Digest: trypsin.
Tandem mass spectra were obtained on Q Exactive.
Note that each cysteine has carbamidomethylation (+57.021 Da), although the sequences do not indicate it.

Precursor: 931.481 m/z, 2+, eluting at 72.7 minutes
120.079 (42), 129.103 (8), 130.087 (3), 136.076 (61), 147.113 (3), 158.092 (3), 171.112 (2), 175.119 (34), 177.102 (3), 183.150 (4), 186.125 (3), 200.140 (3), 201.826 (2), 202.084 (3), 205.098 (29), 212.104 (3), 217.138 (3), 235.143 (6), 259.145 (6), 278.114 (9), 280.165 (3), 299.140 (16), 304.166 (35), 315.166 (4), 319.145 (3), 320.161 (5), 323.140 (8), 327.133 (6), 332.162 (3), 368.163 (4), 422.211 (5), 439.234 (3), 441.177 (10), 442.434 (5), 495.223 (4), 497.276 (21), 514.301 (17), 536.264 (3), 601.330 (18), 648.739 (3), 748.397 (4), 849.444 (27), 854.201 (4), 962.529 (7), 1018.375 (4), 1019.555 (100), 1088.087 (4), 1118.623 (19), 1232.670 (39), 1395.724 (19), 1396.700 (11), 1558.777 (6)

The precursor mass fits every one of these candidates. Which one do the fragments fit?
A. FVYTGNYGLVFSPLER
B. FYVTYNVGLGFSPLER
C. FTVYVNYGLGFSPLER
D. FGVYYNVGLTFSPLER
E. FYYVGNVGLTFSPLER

The peptide is FGVYYNVGLTFSPLER (D). Matches among the b and y ions: 6 for A, 6 for B, 6 for C, 13 for D and 11 for E.

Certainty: 0.99
Annotated peaks: {"120.079": "immonium F", "136.076": "immonium Y", "158.092": "y1-NH3", "171.112": "int GL", "175.119": "y1", "177.102": "a2", "205.098": "b2", "278.114": "int YN", "299.140": "int YY-CO", "304.166": "b3", "320.161": "int GVY", "327.133": "int YY", "332.162": "int FSP", "441.177": "int YYN", "497.276": "y4-NH3", "514.301": "y4", "601.330": "y5", "748.397": "y6", "849.444": "y7", "962.529": "y8", "1019.555": "y9", "1118.623": "y10", "1232.670": "y11", "1395.724": "y12", "1558.777": "b14"}